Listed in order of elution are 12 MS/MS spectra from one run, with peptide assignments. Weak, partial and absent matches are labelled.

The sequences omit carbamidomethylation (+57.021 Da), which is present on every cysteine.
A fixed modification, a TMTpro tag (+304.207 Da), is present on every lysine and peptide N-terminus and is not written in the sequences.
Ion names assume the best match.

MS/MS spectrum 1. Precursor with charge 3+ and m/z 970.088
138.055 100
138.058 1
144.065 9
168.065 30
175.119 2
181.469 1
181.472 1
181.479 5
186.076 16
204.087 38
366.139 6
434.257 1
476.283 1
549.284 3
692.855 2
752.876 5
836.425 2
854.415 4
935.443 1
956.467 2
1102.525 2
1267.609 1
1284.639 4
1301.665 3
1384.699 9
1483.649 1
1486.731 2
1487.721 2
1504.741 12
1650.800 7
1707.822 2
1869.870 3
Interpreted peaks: y1 175.12; y4 476.28; b1 434.26; b2 549.28; HexNAc fragment oxonium 138.06; HexNAc fragment oxonium 144.07; HexNAc-2H2O oxonium 168.07; HexNAc-H2O oxonium 186.08; HexNAc oxonium 204.09; HexHexNAc oxonium 366.14; Y1^2 752.88; Y2^2 854.42; Y3^2 935.44; Y0 1301.67; Y1 1504.74; Y1+Fuc 1650.80; Y2 1707.82; Y3 1869.87
Peptide: EDYN(HexNAc4Hex4Fuc1)STLR (prob. 90%)
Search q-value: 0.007

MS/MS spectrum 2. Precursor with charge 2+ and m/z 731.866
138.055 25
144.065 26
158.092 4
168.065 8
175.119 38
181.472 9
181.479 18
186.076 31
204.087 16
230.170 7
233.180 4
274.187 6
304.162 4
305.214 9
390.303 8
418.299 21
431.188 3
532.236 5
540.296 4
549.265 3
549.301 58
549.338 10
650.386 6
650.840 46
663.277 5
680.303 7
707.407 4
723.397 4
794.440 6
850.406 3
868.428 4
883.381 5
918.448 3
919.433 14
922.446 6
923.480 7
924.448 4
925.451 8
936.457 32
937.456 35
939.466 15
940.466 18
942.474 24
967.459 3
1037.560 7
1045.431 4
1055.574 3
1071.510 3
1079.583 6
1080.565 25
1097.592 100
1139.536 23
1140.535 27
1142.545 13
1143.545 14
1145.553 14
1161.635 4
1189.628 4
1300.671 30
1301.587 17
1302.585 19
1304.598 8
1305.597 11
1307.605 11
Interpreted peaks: y1 175.12; y2 304.16; y5 549.27; y6 680.30; b1 418.30; b2 549.34; b3 650.39; b4 707.41; b5 794.44; b6 923.48; y1-NH3 158.09; y4-NH3 431.19; y5-NH3 532.24; y6-NH3 663.28; a1 390.30; HexNAc fragment oxonium 138.06; HexNAc fragment oxonium 144.07; HexNAc-2H2O oxonium 168.07; HexNAc-H2O oxonium 186.08; HexNAc oxonium 204.09; Y0^2 549.30; Y1^2 650.84; Y0 1097.59; Y1 1300.67; tag ion 305.21
Peptide: LMTGSER and O-linked sugar of composition HexNAc1Hex1 (+365.132 Da), position not fixed by the fragments (prob. 90%)

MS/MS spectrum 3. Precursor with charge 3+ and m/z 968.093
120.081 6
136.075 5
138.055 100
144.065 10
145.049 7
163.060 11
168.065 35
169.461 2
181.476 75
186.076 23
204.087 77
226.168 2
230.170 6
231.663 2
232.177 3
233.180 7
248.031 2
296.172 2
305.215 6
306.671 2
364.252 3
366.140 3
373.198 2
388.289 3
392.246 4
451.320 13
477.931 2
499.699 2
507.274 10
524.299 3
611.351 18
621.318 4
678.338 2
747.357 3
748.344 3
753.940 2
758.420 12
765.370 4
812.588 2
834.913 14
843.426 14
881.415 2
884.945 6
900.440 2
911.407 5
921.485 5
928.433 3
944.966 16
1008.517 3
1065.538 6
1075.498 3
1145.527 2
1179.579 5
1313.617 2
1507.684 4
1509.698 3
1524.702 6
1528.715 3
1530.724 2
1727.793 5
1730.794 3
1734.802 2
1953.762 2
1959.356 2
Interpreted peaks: y1 451.32; y2 611.35; y3 758.42; y4 921.49; y5 1008.52; y6 1065.54; y7 1179.58; b1 392.25; b2 507.27; b3 621.32; b4 678.34; b5 765.37; b6 928.43; b7 1075.50; b5-H2O 747.36; b5-NH3 748.34; b6-NH3 911.41; a1 364.25; a6 900.44; HexNAc fragment oxonium 138.06; HexNAc fragment oxonium 144.07; HexNAc-2H2O oxonium 168.07; HexNAc-H2O oxonium 186.08; HexNAc oxonium 204.09; HexHexNAc oxonium 366.14; Y0^2 843.43; Y1^2 944.97; imm. F 120.08; imm. Y 136.08; tag ion 305.22
Peptide: SDN(HexNAc2Hex5)GSYFCK (prob. 90%)
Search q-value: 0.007 | From protein: Tyrosine-protein kinase Mer (Mertk, Q60805)

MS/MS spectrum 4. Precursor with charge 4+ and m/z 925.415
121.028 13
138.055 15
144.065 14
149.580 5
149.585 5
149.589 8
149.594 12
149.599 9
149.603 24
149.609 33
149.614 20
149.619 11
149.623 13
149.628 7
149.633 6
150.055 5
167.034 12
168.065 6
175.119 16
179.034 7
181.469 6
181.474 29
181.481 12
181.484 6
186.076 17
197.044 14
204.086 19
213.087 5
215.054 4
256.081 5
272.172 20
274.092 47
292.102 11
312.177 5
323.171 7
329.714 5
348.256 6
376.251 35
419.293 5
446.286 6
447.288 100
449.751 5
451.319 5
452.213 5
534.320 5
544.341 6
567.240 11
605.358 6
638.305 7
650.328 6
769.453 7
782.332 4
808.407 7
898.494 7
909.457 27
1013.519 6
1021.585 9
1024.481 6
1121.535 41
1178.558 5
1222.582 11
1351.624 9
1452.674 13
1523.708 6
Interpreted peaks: no ion series assigned
Peptide: no peptide assigned

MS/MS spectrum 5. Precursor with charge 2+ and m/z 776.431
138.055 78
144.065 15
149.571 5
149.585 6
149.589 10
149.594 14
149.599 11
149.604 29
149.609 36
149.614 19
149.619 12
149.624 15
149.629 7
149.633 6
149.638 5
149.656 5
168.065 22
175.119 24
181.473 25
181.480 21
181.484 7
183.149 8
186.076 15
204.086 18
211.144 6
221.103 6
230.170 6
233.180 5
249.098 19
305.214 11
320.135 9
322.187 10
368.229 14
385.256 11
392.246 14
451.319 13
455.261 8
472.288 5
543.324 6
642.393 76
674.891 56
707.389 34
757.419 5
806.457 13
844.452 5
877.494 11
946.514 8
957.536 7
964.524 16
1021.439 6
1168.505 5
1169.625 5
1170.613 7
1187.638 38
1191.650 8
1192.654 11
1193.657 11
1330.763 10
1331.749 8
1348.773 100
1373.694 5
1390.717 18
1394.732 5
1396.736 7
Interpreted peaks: y1 175.12; y3 385.26; y4 472.29; y5 543.32; y6 642.39; y7 757.42; y8 844.45; y9 957.54; b1 392.25; b4 707.39; b5 806.46; b6 877.49; b7 964.52; y3-NH3 368.23; y4-NH3 455.26; b7-H2O 946.51; HexNAc fragment oxonium 138.06; HexNAc fragment oxonium 144.07; HexNAc-2H2O oxonium 168.07; HexNAc-H2O oxonium 186.08; HexNAc oxonium 204.09; Y0^2 674.89; Y0 1348.77; int(PI-CO) 183.15; int(PI) 211.14; tag ion 305.21
Peptide: SISDVASPIR + O-linked sugar of composition HexNAc1 (+203.079 Da) (site open) (prob. 90%)

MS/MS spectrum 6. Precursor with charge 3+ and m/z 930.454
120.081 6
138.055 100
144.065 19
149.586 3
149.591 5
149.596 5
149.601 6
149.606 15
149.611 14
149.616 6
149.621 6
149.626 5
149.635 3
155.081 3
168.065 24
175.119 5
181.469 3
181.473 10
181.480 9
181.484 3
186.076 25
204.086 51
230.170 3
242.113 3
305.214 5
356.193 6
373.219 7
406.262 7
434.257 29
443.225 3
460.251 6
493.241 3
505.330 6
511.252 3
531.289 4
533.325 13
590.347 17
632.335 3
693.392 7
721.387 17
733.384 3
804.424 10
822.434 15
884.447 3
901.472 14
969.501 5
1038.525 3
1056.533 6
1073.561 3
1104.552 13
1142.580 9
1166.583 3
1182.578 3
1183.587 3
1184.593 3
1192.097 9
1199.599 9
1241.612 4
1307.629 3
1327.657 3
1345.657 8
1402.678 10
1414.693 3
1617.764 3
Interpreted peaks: y1 175.12; y3 373.22; y4 460.25; y5 531.29; y6 632.34; y7 733.38; y8 804.42; y9 901.47; y12 1142.58; y13 1199.60; y14 1327.66; y15 1414.69; b1 434.26; b2 533.33; b3 590.35; b4 721.39; b5 822.43; b6 969.50; b7 1056.53; b8 1184.59; b9 1241.61; y3-NH3 356.19; y4-NH3 443.23; y9-NH3 884.45; y13-NH3 1182.58; b7-H2O 1038.53; b8-H2O 1166.58; a1 406.26; a2 505.33; a4 693.39; HexNAc fragment oxonium 138.06; HexNAc fragment oxonium 144.07; HexNAc-2H2O oxonium 168.07; HexNAc-H2O oxonium 186.08; HexNAc oxonium 204.09; Y0^2 1192.10; int(GP) 155.08; int(PGS) 242.11; int(PGSPAT) 511.25; imm. F 120.08; tag ion 305.21; y13-NH3 iso1 1183.59
Peptide: EVGMTFSQGPGSPATTASPTR with O-linked sugar of composition HexNAc2 (+406.159 Da); the site is not settled (prob. 90%)

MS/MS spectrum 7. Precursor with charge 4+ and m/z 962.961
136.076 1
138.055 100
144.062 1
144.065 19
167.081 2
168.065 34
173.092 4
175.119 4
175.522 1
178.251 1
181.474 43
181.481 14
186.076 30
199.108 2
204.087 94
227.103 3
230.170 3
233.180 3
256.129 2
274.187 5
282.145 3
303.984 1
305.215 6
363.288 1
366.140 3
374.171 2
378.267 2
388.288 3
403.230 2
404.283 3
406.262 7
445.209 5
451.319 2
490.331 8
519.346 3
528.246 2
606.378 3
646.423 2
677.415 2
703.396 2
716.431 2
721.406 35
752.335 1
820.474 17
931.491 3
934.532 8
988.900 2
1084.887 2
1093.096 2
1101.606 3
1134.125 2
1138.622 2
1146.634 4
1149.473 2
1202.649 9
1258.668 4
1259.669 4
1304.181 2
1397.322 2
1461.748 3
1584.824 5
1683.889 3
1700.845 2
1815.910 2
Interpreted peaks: y1 175.12; y2 274.19; y3 403.23; y6 716.43; b1 406.26; b2 519.35; b3 606.38; b4 721.41; b5 820.47; b9 1146.63; b4-H2O 703.40; a1 378.27; HexNAc fragment oxonium 138.06; HexNAc fragment oxonium 144.07; HexNAc-2H2O oxonium 168.07; HexNAc-H2O oxonium 186.08; HexNAc oxonium 204.09; HexHexNAc oxonium 366.14; Y1^2 1202.65; Y2^2 1304.18; int(PSA) 256.13; tag ion 305.22
Peptide: TLSDVPSAAPQNLSLEVR carrying about 1648 Da of N-glycan of unsettled composition (prob. 90%)

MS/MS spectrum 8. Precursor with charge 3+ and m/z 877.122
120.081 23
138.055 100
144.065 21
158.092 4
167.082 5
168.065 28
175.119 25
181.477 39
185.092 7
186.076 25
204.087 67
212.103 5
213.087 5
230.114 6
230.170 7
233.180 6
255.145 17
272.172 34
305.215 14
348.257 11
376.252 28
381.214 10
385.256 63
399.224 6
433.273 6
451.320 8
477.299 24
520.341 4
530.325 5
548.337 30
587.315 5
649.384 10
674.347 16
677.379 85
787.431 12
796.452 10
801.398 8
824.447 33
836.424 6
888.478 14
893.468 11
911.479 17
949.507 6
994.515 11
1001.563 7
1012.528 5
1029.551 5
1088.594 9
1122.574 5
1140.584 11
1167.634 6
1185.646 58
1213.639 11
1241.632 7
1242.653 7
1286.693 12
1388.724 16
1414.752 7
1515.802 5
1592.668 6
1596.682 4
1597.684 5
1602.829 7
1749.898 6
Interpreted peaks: y1 175.12; y2 272.17; y3 385.26; y5 587.32; y6 674.35; y7 787.43; y8 888.48; y9 1001.56; y10 1088.59; y11 1185.65; y12 1286.69; y13 1414.75; y14 1515.80; y15 1602.83; y16 1749.90; b1 376.25; b2 477.30; b3 548.34; b4 677.38; b5 824.45; b6 911.48; b7 1012.53; b8 1140.58; b9 1241.63; y1-NH3 158.09; y2-NH3 255.15; y11-H2O 1167.63; b3-H2O 530.33; b6-H2O 893.47; b7-H2O 994.52; b8-H2O 1122.57; a1 348.26; a3 520.34; a4 649.38; a5 796.45; HexNAc fragment oxonium 138.06; HexNAc fragment oxonium 144.07; HexNAc-2H2O oxonium 168.07; HexNAc-H2O oxonium 186.08; HexNAc oxonium 204.09; Y0^2 1213.64; int(PS-H2O) 167.08; int(PS) 185.09; int(TQ-H2O) 212.10; int(TQ) 230.11; int(TPSL) 399.22; imm. F 120.08; tag ion 305.22
Peptide: ATAEFSTQTPSLTLSSDIPR with O-linked sugar of composition HexNAc1 (+203.079 Da); the site is not settled (prob. 90%)

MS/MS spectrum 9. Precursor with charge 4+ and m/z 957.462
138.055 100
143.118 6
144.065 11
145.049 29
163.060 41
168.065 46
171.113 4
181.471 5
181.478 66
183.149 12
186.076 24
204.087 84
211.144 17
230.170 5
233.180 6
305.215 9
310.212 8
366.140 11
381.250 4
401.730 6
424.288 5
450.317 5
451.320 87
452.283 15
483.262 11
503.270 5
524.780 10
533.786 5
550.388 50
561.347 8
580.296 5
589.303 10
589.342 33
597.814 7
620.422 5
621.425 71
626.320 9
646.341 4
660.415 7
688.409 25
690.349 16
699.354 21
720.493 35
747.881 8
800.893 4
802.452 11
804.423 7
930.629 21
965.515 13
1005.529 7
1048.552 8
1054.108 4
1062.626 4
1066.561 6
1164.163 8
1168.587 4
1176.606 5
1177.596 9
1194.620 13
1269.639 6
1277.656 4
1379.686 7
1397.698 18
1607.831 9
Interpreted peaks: y1 451.32; y2 550.39; y3 621.43; y4 720.49; y6 930.63; b1 452.28; b2 589.34; b3 688.41; b4 802.45; b4^2 401.73; b5 965.52; b5^2 483.26; b6 1066.56; b6^2 533.79; b7 1194.62; b7^2 597.81; b8^2 646.34; b6-H2O 1048.55; b6-H2O^2 524.78; b7-H2O 1176.61; b7-NH3 1177.60; b7-NH3^2 589.30; a1 424.29; a2 561.35; a3 660.42; HexNAc fragment oxonium 138.06; HexNAc fragment oxonium 144.07; HexNAc-2H2O oxonium 168.07; HexNAc-H2O oxonium 186.08; HexNAc oxonium 204.09; HexHexNAc oxonium 366.14; Y0^2 1062.63; Y1^2 1164.16; int(VA-CO) 143.12; int(VA) 171.11; int(PL-CO) 183.15; int(PL) 211.14; int(PLV) 310.21; int(PLVA) 381.25; tag ion 305.22
Peptide: FHVN(HexNAc2Hex8)YTQPLVAVK (prob. 90%)
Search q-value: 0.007

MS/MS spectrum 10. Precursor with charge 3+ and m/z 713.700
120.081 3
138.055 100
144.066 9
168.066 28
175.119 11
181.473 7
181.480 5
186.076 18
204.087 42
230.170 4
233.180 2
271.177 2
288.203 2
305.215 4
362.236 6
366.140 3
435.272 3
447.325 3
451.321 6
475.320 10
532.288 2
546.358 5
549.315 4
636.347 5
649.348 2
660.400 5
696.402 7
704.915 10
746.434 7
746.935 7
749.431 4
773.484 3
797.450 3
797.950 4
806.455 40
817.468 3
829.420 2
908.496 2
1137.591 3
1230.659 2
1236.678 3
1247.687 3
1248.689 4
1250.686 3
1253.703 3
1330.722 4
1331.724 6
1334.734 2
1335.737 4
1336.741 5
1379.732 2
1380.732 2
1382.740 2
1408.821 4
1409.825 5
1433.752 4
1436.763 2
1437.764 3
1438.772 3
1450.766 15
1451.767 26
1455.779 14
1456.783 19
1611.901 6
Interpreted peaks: y1 175.12; y2 288.20; y3 435.27; y4 549.32; y5 636.35; y6 749.43; b1 362.24; b2 475.32; b3 546.36; b4 660.40; b5 773.48; y2-NH3 271.18; y4-NH3 532.29; a2 447.33; HexNAc fragment oxonium 138.06; HexNAc fragment oxonium 144.07; HexNAc-2H2O oxonium 168.07; HexNAc-H2O oxonium 186.08; HexNAc oxonium 204.09; HexHexNAc oxonium 366.14; Y0^2 704.92; Y1^2 806.46; Y0 1408.82; Y1 1611.90; imm. F 120.08; tag ion 305.22; Y0 iso1 1409.83
Peptide: GIAN(HexNAc2Hex2)LSNFIR (prob. 90%)
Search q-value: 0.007

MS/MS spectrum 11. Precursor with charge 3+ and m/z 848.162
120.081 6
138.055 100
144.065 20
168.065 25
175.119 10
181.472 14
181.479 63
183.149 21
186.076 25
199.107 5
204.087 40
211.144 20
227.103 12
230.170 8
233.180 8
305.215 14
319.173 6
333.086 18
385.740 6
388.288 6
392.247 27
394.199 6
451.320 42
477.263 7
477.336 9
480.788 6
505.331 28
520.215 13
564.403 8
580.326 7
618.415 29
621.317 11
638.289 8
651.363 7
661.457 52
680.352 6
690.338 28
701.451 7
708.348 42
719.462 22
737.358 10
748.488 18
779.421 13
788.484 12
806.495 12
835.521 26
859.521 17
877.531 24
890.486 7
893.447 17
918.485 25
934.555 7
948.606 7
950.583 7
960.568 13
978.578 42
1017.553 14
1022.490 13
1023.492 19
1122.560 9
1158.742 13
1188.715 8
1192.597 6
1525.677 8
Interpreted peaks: no ion series assigned
Peptide: unknown

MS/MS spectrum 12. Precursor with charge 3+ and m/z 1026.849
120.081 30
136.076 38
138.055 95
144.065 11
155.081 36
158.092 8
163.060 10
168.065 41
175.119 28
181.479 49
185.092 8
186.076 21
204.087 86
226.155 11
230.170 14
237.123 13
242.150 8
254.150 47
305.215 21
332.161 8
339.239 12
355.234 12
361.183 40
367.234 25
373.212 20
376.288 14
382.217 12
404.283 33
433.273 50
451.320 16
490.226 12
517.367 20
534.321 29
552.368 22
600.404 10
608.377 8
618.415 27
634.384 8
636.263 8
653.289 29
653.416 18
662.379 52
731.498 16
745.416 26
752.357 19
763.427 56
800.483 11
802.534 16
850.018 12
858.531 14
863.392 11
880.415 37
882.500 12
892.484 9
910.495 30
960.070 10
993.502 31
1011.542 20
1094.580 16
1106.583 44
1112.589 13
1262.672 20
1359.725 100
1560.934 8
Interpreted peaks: y1 451.32; y2 552.37; y3 653.42; y4 800.48; b1 404.28; b2 517.37; b3 618.42; b4 731.50; b5 802.53; b3-H2O 600.40; a1 376.29; HexNAc fragment oxonium 138.06; HexNAc fragment oxonium 144.07; HexNAc-2H2O oxonium 168.07; HexNAc-H2O oxonium 186.08; HexNAc oxonium 204.09; Y0^2 858.53; Y1^2 960.07; imm. F 120.08; tag ion 305.22
Peptide: VLTLANFTTK carrying about 1362 Da of N-glycan of unsettled composition (prob. 90%)

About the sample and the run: Species listed for the study: Homo sapiens and Mus musculus. Sample conditions: run type: fraction series; material: hippocampus; tmt channels: wild type and Crbn knockout mice (4 each); fraction: 4. Proteolysis was carried out with trypsin. Note that the data were acquired on Orbitrap Eclipse with HCD fragmentation.